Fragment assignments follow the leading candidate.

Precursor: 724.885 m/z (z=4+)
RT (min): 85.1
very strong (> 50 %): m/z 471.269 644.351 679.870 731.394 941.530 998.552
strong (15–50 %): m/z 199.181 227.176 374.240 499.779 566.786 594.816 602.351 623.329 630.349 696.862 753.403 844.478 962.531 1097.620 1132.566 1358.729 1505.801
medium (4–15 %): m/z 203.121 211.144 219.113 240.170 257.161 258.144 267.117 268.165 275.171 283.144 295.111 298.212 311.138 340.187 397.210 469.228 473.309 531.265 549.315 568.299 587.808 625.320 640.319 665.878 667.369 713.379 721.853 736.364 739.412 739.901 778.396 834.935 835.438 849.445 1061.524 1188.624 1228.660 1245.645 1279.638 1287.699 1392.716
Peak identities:
275.171,y2 +QK
374.240,y3 +V
473.309,y4 +V
602.351,y5 +E
731.394,y6 +E
844.478,y7 +I
941.530,y8 +P
471.269,y8++
998.552,y9 +G
499.779,y9++
1097.620,y10 +V
549.315,y10++
1228.660,y11 +M
227.176,b2 +IL
298.212,b3 +A
849.445,b8
962.531,b9 +L
1188.624,b11 +PE
594.816,b11++
1287.699,b12 +V
644.351,b12++
1358.729,b13 +A
679.870,b13++
1505.801,b14 +F
753.403,b14++
834.935,b15++ +Y
257.161,y2-H2O
258.144,y2-NH3
713.379,y6-H2O
199.181,a2
211.144,internal LP
219.113,internal AF
267.117,internal YM-CO
268.165,internal GPI
283.144,internal FY-CO
295.111,internal YM
311.138,internal FY
340.187,internal LPE
397.210,internal PEVA
469.228,internal PIEE
568.299,internal PIEEV
667.369,internal PIEEVV
835.438,b15++ iso1
Assignment: ILAGELDHLPEVAFYMVGPIEEVVQK
Estimated probability: 99%
Modifications: none
Theoretical neutral mass: 2895.5092 Da
Matched intensity: 81%
Backbone bonds with an ion: 18 of 25
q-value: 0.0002
Protein: ATP synthase subunit beta (PSYICH_LOCUS10510, A0A9P0GE64)
Protein positions: 484-509
Organism: Psylliodes chrysocephalus
Stretches of unproven order: G4-H8, P10-E11, Q25-K26

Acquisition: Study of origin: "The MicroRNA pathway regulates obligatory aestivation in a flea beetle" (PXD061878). Derived from Psylliodes chrysocephalus. Recorded for this sample: material: whole body, adult females (pool of 4). Protease: trypsin. Note that the data were acquired on Q Exactive with HCD fragmentation.